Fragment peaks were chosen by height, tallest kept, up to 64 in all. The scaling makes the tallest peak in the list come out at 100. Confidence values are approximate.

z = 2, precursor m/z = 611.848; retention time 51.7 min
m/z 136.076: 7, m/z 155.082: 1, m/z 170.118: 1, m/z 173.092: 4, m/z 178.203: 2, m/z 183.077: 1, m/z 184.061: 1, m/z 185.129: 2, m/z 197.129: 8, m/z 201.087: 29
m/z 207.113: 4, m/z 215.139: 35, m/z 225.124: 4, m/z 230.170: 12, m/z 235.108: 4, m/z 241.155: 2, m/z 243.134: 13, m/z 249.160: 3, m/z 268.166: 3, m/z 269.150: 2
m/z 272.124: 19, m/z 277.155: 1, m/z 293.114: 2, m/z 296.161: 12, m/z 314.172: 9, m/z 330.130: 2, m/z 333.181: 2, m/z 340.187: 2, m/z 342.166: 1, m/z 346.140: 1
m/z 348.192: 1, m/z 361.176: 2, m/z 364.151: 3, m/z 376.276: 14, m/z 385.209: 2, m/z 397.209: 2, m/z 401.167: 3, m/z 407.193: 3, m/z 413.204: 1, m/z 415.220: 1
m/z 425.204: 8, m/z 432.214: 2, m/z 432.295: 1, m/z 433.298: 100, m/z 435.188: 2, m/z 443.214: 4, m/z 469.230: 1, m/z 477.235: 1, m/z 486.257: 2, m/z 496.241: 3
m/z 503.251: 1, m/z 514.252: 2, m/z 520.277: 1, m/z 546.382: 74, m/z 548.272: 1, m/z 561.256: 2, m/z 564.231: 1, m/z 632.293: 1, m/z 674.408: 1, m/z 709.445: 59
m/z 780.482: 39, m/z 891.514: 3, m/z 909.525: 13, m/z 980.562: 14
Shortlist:
  EIAEAYLGK[TMT6plex] | very high
Modified residues: a TMT 6/10/11-plex tag on K9; Molecular formula: C53[13C]4H92N11[15N]O17; Explained intensity: 90%; Backbone bonds with an ion: 7 of 8; Species: Mus musculus; Observed mass: 1221.681 Da; Stretches of unproven order: E1-I2
Fragment annotation: 376.28 y1 | 433.30 y2 | 546.38 y3 | 709.45 y4 | 780.48 y5 | 909.53 y6 | 980.56 y7 | 243.13 b2 | 314.17 b3 | 443.21 b4 | 514.25 b5 | 891.51 y6-H2O | 225.12 b2-H2O | 296.16 b3-H2O | 425.20 b4-H2O | 496.24 b5-H2O | 215.14 a2 | 415.22 a4 | 486.26 a5 | 173.09 internal-AE-CO | 183.08 internal-AE-H2O | 185.13 internal-IA | 201.09 internal-AE | 207.11 internal-AY-CO | 235.11 internal-AY | 249.16 internal-YL-CO | 272.12 internal-AEA | 277.16 internal-YL | 346.14 internal-EAY-H2O | 348.19 internal-AYL | 364.15 internal-EAY | 385.21 internal-IAEA | 435.19 internal-AEAY | 477.24 internal-EAYL | 136.08 imm Y | 230.17 tag ion

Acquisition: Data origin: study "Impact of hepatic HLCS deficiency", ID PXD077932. Sample organism: Mus musculus. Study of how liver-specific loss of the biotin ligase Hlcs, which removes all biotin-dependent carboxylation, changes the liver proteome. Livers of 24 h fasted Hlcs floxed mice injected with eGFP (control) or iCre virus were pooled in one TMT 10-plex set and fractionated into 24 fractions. Digestion: trypsin. Note that the data were acquired on Orbitrap Fusion Lumos with HCD fragmentation.